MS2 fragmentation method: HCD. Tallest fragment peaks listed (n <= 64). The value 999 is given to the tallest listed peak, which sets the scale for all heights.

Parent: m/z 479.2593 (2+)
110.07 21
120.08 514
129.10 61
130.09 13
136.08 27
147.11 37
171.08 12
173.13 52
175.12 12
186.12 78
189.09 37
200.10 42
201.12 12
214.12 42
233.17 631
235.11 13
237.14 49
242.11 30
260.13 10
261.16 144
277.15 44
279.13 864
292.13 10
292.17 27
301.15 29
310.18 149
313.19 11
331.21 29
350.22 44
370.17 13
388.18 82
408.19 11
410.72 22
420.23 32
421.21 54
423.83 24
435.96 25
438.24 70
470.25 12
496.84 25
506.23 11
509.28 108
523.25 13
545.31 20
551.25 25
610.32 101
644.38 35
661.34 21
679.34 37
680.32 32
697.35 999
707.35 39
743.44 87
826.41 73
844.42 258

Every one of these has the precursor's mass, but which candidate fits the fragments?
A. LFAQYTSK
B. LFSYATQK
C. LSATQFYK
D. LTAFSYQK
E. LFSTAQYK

E. The number of matched b and y ions is 4 for A, 5 for B, 4 for C, 3 for D and 8 for E.

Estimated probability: 99%
Fragment assignments: imm. F (120.08), y1-H2O (129.10), y1-NH3 (130.09), imm. Y (136.08), y1 (147.11), int ST-H2O (171.08), int ST (189.09), int AQ (200.10), a2 (233.17), int FS (235.11), int STA-H2O (242.11), int STA (260.13), b2 (261.16), int QY (292.13), y2-H2O (292.17), int TAQ (301.15), y2 (310.18), int STAQ (388.18), y3-H2O (420.23), y3-NH3 (421.21), y3 (438.24), prec-H2O(2+) (470.25), y4 (509.28), y5 (610.32), y6-H2O (679.34), y6-NH3 (680.32), y6 (697.35), y7-H2O (826.41), y7 (844.42)